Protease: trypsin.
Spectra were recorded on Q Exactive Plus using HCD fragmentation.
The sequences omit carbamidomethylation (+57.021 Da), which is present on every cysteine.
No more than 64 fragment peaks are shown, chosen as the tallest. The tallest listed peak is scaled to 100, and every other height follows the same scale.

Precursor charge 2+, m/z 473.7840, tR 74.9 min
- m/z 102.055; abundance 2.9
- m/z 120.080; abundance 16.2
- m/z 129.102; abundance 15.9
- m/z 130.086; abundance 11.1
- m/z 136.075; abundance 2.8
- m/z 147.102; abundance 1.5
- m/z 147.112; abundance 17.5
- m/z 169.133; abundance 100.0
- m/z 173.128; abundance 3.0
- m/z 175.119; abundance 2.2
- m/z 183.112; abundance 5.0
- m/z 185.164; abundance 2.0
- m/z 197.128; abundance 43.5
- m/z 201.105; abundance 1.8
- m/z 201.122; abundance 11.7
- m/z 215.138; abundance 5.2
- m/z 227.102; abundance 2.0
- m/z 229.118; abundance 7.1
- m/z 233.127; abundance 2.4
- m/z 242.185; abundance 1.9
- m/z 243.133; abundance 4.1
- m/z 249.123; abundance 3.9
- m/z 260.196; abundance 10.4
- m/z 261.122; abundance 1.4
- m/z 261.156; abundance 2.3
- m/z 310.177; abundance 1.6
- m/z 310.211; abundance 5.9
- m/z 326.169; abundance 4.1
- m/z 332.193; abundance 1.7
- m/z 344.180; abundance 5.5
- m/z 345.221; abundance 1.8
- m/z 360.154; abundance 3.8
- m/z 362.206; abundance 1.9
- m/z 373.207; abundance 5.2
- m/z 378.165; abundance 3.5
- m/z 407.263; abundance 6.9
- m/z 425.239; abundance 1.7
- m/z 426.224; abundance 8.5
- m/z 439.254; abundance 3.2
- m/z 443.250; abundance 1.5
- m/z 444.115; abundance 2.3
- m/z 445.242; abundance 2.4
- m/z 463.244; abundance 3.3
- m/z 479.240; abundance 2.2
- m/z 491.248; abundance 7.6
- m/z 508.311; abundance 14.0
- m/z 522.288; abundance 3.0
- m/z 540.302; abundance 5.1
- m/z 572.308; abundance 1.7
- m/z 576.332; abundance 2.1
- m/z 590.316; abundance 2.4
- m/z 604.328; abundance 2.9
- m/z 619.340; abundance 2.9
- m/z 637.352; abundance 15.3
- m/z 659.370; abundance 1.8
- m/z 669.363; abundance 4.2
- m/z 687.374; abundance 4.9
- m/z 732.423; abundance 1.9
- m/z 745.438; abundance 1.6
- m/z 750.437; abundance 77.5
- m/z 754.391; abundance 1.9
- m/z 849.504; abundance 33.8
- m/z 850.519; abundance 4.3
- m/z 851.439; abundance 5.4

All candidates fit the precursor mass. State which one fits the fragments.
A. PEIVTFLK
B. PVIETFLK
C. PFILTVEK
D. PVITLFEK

Candidate B. For the b and y ions, the match counts are 9 for A, 12 for B, 2 for C and 6 for D.

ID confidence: 0.99
Fragment matches: 102.055 imm. E | 120.080 imm. F | 129.102 y1-H2O | 130.086 y1-NH3 | 147.112 y1 | 169.133 a2 | 197.128 b2 | 215.138 IE-CO internal | 242.185 y2-H2O | 243.133 IE internal | 249.123 TF internal | 260.196 y2 | 310.177 y5-H2O^2 | 310.211 b3 | 326.169 IET-H2O internal | 344.180 IET internal | 360.154 ETF-H2O internal | 362.206 TFL internal | 378.165 ETF internal | 407.263 y3 | 439.254 b4 | 443.250 VIET internal | 491.248 IETF internal | 508.311 y4 | 522.288 b5-H2O | 540.302 b5 | 619.340 y5-H2O | 637.352 y5 | 659.370 a6 | 669.363 b6-H2O | 687.374 b6 | 732.423 y6-H2O | 750.437 y6 | 849.504 y7